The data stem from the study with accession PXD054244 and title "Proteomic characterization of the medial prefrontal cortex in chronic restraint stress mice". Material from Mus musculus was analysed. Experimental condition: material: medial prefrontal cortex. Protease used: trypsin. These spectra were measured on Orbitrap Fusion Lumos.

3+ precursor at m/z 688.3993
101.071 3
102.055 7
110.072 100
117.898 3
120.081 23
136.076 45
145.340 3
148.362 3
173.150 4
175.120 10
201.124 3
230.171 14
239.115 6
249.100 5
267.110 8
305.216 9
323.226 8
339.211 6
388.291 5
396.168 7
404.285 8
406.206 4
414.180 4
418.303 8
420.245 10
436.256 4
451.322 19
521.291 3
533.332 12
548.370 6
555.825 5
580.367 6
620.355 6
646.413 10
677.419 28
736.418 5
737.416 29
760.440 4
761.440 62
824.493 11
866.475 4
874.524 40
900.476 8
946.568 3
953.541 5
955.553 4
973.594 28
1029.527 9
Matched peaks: 102.055 [immonium E]; 110.072 [immonium H]; 120.081 [immonium F]; 239.115 [int HE-28]; 249.100 [int HE-18]; 267.110 [int HE]; 305.216 [whole tag]; 339.211 [y3(2+)]; 396.168 [int HEF-18]; 414.180 [int HEF]; 420.245 [b1]; 451.322 [y1]; 533.332 [b2]; 555.825 [b7(2+)]; 580.367 [y2]; 620.355 [b8(2+)]; 646.413 [b3]; 677.419 [y3]; 761.440 [b4]; 824.493 [y4]; 874.524 [b5]; 953.541 [y5]; 973.594 [b6]
Rank 1: (tmtpro)-DILDLVHEFPEK(tmtpro) (99%)
Formula: C83[13C]14H153N17[15N]4O27
Precursor mass error: +8.0 ppm
Bonds covered: 11 of 11
Protein: Oxidoreductase NAD-binding domain-containing protein 1 (Oxnad1, Q8VE38)
Residues: 226-237
Neutral mass: 2062.176 Da